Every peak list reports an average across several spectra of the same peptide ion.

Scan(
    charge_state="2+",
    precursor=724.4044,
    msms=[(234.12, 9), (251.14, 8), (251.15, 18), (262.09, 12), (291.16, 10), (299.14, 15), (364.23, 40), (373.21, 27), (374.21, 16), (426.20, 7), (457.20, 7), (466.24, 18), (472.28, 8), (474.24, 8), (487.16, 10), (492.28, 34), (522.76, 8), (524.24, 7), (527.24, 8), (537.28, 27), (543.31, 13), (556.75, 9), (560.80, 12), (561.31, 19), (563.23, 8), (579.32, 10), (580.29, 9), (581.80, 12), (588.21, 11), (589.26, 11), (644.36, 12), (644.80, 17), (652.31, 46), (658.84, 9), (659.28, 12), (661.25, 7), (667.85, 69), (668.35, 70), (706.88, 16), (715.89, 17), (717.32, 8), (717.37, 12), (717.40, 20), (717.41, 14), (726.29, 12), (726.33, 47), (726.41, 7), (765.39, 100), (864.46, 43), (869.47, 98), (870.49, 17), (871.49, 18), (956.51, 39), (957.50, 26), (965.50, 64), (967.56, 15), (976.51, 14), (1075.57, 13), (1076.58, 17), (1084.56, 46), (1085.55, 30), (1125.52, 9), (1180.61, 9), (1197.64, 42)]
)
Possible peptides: {"IHLQSPQTAVPTR": "confident"}
Monoisotopic mass: 1446.7943 Da
Order not shown by the fragments: P6-Q7, P11-R13
Ions assigned: y3 at 373.21, y4 at 472.28, y5 at 543.31, y6 at 644.36, y8 at 869.47, y9 at 956.51, y10 at 1084.56, y11 at 1197.64, y12^2 at 667.85, b3 at 364.23, b4 at 492.28, b5 at 579.32, b9 at 976.51, b10 at 1075.57, y11-NH3 at 1180.61, y12-H2O^2 at 658.84, b5-H2O at 561.31, precursor-NH3^2 at 715.89, y12^2 13C at 668.35, y9 13C at 957.50, y10 13C at 1085.55

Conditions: This sample is of Zea mays origin. Fragmented by CID.